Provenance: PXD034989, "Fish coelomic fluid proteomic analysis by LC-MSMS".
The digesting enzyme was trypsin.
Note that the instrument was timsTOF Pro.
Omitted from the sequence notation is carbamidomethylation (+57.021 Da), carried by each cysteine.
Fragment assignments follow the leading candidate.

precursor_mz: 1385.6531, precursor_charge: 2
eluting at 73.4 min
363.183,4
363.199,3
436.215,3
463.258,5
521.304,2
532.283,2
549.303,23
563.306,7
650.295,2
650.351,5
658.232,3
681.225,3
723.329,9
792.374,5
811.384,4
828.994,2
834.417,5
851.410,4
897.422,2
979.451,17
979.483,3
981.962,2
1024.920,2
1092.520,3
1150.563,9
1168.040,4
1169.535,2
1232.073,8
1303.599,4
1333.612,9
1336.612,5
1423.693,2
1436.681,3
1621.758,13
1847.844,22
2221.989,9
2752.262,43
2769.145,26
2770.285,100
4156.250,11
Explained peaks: 363.183 -> y3 | 436.215 -> b4 | 521.304 -> a5 | 532.283 -> b5-NH3 | 549.303 -> b5 | 563.306 -> y5 | 650.351 -> b6 | 723.329 -> y6 | 792.374 -> b7-H2O | 811.384 -> y14 2+ | 979.451 -> y8 | 1092.520 -> y9 | 1168.040 -> y20 2+ | 1232.073 -> y21 2+ | 1436.681 -> y12 | 1621.758 -> b14 | 2221.989 -> y19 | 2770.285 -> prec
Candidates, best first:
#1 (-17.03)-QPVQITCNPQGQWTGIQQCTVSEK, confident
Mods: cyclisation to pyroglutamate on the N-terminus; Elemental formula: C117H184N34O40S2; Calculated mass: 2769.2850 Da; Matched intensity: 56%; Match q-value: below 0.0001; Source protein: Complement system-related protein CFH3 (A0A5Q2U827); Residues: 305-328; Precursor neutral mass: 2769.292 Da